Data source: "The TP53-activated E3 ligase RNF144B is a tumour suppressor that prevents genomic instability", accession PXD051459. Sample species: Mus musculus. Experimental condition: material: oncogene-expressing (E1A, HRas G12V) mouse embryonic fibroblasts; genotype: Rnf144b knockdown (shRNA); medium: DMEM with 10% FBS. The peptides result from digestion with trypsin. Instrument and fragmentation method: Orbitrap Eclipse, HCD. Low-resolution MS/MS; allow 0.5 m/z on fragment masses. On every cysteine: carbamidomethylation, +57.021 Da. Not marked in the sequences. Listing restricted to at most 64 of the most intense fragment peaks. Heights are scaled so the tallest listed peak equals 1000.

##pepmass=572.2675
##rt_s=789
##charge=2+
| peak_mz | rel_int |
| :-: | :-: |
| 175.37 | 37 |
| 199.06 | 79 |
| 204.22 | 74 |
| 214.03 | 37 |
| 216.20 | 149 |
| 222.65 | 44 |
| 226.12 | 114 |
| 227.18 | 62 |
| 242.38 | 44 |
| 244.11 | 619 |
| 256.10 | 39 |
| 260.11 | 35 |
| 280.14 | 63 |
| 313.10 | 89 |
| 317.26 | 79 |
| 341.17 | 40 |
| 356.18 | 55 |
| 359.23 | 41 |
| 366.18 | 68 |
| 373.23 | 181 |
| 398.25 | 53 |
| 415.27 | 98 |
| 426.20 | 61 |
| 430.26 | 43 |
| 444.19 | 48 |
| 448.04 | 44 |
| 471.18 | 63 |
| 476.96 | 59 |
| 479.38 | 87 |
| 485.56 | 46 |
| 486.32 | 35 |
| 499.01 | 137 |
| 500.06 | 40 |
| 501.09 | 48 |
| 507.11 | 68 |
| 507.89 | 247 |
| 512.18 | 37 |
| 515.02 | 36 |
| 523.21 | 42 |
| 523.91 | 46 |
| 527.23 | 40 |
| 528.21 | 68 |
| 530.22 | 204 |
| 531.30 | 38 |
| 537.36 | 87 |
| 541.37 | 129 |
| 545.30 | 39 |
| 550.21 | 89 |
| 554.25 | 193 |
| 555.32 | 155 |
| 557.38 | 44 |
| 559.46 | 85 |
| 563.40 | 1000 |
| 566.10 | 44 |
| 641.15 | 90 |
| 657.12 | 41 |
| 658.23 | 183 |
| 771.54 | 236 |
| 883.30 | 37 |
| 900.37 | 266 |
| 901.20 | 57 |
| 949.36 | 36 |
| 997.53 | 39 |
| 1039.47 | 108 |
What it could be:
#1 NEELQGNDPK (confidence 99%)
Modifications: none; Chemical formula: C46H74N14O20; Share of listed intensity explained: 49%; Cleavages seen: 5 of 9; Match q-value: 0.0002; Residues whose order the peaks leave open: N1-E3, G6-N7, D8-P9
Fragment ions:
a2 216.20
y2-H2O or b2-H2O 226.12
y2 or b2 244.11
y3-H2O 341.17
b3-NH3 356.18
y3 359.23
b3 373.23
y5-H2O 512.18
y5 530.22
y5 isotope 531.30
precursor-H2O++ 563.40
y6 658.23
y7 771.54
b8 or y8 900.37
b9 997.53